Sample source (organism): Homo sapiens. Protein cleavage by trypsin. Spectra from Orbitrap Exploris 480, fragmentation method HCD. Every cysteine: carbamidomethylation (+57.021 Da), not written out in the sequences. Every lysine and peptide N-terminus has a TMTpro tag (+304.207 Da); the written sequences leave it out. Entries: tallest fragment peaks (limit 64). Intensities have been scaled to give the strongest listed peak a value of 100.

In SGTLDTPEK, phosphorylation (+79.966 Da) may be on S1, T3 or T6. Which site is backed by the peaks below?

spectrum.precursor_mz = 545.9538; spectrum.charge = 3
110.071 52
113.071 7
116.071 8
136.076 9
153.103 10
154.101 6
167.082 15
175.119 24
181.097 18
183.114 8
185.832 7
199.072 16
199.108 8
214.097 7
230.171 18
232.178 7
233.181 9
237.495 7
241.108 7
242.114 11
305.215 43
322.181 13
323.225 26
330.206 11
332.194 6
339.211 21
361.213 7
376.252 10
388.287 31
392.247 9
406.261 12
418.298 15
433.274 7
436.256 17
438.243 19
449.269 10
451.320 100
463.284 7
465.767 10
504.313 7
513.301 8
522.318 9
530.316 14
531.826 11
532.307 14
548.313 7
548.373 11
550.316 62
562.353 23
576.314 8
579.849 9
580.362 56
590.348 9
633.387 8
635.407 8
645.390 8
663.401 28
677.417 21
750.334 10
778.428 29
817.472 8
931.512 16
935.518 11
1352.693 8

b(3) at 550.316, b(4) at 663.401 and b(5) at 778.428 can be explained by T6 but not by T3. T6 accounts for b(3) at 550.316, b(4) at 663.401 and b(5) at 778.428, which S1 cannot do. T6 bears the modification, and the peptide is SGTLDT[Phospho]PEK.

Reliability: 99%
Fragment matches: y(1) at 451.320, b(3) at 550.316, y(2) at 580.362, cleaved tag at 305.215, b(5) at 778.428, b(4) at 663.401, y(2)-H2O at 562.353, y(3) at 677.417, y(3)²⁺ at 339.211, y(5)-H3PO4²⁺ at 438.243, b(3)-H2O at 532.307, y(3)-H2O²⁺ at 330.206, b(2) at 449.269, b(1) at 392.247, a(3) at 522.318, a(4) at 635.407, precursor-H3PO4³⁺ at 513.301, b(4)-H2O at 645.390